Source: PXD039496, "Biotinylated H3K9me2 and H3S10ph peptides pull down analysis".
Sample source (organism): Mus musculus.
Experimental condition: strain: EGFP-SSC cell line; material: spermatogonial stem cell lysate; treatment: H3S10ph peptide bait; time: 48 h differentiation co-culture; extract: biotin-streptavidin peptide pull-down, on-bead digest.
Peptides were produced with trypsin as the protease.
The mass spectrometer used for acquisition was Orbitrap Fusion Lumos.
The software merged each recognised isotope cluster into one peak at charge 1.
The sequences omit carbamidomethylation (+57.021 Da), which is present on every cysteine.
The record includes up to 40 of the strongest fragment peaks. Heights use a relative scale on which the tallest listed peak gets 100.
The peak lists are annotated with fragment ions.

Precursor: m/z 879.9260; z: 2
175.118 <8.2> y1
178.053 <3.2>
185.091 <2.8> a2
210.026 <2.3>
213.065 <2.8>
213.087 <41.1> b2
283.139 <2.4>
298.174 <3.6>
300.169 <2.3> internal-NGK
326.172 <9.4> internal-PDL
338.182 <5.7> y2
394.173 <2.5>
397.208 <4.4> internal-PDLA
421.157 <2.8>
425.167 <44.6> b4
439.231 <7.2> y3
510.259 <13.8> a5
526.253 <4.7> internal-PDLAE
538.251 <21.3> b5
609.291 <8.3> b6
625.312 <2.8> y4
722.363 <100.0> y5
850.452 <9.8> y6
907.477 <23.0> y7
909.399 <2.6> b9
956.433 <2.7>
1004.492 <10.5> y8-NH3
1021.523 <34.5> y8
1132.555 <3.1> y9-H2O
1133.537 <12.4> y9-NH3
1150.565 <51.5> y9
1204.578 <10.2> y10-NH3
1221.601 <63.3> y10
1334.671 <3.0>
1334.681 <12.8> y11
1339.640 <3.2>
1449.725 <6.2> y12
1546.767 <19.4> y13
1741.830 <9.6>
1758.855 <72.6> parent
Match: [Gln->pyro-Glu]-QTPDLAENGKPWTYR
Confidence: firm
Error: +0.1 ppm
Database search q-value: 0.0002
Species: Mus musculus
Neutral mass: 1757.837 Da